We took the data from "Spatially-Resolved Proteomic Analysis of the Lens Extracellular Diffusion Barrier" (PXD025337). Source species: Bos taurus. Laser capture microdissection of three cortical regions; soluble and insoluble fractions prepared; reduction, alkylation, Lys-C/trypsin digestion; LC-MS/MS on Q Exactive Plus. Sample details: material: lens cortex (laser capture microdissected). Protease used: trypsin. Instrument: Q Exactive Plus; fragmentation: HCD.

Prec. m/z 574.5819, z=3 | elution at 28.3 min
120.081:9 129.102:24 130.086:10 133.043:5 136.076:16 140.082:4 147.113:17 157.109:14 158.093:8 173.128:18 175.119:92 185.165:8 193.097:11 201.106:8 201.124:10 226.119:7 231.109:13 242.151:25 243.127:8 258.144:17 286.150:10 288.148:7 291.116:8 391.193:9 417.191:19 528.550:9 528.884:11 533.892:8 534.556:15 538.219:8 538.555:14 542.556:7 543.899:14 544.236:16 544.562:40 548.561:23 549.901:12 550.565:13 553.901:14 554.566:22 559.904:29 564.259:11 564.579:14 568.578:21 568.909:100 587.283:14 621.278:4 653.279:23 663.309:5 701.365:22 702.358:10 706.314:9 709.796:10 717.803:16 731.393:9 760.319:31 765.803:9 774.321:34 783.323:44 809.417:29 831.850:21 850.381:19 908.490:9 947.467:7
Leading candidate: no confident match